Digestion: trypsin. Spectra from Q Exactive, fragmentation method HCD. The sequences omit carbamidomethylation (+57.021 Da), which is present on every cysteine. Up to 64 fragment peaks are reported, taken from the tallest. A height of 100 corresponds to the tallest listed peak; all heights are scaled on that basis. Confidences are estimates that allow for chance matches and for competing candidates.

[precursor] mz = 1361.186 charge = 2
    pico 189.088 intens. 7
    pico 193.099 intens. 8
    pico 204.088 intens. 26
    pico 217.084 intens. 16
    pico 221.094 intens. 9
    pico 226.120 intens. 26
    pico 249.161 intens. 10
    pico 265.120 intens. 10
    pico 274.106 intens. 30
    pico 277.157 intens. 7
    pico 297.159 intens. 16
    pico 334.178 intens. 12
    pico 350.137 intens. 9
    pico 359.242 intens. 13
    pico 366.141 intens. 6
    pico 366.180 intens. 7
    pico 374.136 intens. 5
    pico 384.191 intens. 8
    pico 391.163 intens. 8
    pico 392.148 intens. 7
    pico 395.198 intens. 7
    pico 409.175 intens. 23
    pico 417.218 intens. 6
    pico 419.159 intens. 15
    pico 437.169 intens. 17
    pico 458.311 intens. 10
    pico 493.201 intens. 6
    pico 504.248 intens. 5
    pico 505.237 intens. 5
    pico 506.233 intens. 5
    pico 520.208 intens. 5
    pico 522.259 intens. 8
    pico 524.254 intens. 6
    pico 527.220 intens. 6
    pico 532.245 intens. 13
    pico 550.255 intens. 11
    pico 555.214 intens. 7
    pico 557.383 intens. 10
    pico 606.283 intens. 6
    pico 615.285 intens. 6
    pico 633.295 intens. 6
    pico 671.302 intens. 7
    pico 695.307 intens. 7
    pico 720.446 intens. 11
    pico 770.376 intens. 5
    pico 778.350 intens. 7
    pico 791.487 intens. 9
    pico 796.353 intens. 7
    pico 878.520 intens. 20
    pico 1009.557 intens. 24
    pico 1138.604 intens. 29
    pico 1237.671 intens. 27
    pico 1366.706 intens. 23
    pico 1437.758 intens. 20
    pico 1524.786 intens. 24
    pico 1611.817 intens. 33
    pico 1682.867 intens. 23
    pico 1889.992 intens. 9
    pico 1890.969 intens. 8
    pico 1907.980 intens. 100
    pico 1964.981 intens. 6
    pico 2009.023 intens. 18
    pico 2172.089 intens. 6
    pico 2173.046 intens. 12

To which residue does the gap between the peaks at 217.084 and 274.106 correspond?
The separation is 57.022, consistent with glycine (G) at residue mass 57.021.

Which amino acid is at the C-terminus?
Residue: arginine (R).

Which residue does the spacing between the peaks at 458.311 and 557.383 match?
The peaks are 99.072 apart, matching valine (V) with residue mass 99.068.

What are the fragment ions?
- 359.242: y3 +LAR
- 458.311: y4 +V
- 557.383: y5 +V
- 720.446: y6 +Y
- 791.487: y7 +A
- 878.520: y8 +S
- 1009.557: y9 +M
- 1138.604: y10 +E
- 1237.671: y11 +V
- 1366.706: y12 +E
- 1437.758: y13 +A
- 1524.786: y14 +S
- 1611.817: y15 +S
- 1682.867: y16 +A
- 1907.980: y18 +PQ
- 2009.023: y19 +T
- 2172.089: y20 +Y
- 217.084: b2 +SE
- 274.106: b3 +G
- 437.169: b4 +Y
- 550.255: b5 +L
- 1890.969: y18-NH3
- 419.159: b4-H2O
- 532.245: b5-H2O
- 695.307: b6-H2O
- 796.353: b7-H2O
- 189.088: a2
- 409.175: a4
- 522.259: a5
- 193.099: int(GY-CO)
- 221.094: int(GY)
- 226.120: int(PQ)
- 249.161: int(YL-CO)
- 265.120: int(YT)
- 277.157: int(YL)
- 297.159: int(PQA)
- 334.178: int(GYL)
- 350.137: int(EGY)
- 384.191: int(PQAS)

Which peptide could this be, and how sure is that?
SEGYLYTPQASSAEVEMSAYVVLAR (0.99)

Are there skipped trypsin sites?
No missed sites.

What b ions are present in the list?
b2, b3, b4 and b5.